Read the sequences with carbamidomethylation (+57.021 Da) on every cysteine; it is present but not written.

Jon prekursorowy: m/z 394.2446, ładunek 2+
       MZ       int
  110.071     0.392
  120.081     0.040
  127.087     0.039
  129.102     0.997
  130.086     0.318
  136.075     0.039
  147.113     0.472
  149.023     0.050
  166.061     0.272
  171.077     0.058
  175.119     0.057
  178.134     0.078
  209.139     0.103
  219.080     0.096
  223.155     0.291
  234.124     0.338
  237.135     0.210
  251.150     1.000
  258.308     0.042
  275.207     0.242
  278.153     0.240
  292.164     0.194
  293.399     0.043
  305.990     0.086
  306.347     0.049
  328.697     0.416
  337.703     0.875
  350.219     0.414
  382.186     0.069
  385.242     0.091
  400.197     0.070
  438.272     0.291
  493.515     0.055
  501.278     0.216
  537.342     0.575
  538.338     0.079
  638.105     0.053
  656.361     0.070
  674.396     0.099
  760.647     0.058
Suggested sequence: LHVYKK
Assignment confidence: moderate, 80%
Also possible: IHVYKK [very low, 15%]
Leucine and isoleucine cannot be told apart here.
Neutral mass: 786.475 Da
Marked peaks (top candidate):
* 110.071 = H immonium
* 129.102 = y1-H2O
* 130.086 = y1-NH3
* 136.075 = Y immonium
* 147.113 = y1
* 209.139 = internal HV-CO
* 223.155 = a2
* 237.135 = internal HV
* 251.150 = b2
* 275.207 = y2
* 292.164 = internal YK
* 337.703 = y5 2+
* 350.219 = b3
* 385.242 = parent-H2O 2+
* 400.197 = internal HVY
* 438.272 = y3
* 537.342 = y4
* 674.396 = y5

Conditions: The sample was sourced from Homo sapiens. The protease used was trypsin. These are HCD spectra.